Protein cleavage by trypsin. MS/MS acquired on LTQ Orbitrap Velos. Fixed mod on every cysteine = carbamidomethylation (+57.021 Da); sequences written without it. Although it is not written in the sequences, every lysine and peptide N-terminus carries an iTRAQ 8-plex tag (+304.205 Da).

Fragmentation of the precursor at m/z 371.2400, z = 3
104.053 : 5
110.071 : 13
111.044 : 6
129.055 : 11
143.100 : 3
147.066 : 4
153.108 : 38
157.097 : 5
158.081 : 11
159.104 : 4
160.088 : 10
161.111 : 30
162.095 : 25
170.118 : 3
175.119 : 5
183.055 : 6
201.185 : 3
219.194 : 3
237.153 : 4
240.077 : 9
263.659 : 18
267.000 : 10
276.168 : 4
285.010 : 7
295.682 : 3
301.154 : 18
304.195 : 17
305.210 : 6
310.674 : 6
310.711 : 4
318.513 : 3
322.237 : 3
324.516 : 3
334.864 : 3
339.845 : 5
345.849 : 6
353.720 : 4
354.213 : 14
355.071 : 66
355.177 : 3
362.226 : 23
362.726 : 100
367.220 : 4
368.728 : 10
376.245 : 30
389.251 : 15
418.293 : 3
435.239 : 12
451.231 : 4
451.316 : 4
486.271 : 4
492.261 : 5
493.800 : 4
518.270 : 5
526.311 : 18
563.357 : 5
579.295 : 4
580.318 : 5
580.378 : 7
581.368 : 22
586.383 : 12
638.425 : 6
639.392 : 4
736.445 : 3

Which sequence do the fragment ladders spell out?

The neutral mass of the precursor (m/z 371.2400, 3+) is 1110.698 Da.

Reading the y ions from the C-terminus, with water plus a proton (19.018) as the start:
y1 175.119: +156.101 = R
y2 276.168: +101.049 = T
y3 389.251: +113.083 = L/I
y4 526.311: +137.060 = H
y5 639.392: +113.081 = L/I
y6 736.445: +97.053 = P
Spacing between the final y ion and MH+: 375.26 = A with the terminal +304.21

From the N-terminus, the b series, with one proton (1.007) as its origin:
b1 376.245: +375.238 = A with the terminal +304.21
b3 586.383: +210.138 = a gap that may be L/I + P (this step gives no order)

The matched peptide reads APLHLTR and has a calculated mass of 1110.682 Da. The steps do not tell L from I, so the letters chosen there are not shown by the ladders.

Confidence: good, 90%
Peaks accounted for:
m/z 110.071: imm H
m/z 175.119: y1
m/z 263.659: y4^2
m/z 276.168: y2
m/z 305.210: cleaved tag
m/z 362.226: b4^2
m/z 368.728: y6^2
m/z 376.245: b1
m/z 389.251: y3
m/z 526.311: y4
m/z 586.383: b3
m/z 639.392: y5
m/z 736.445: y6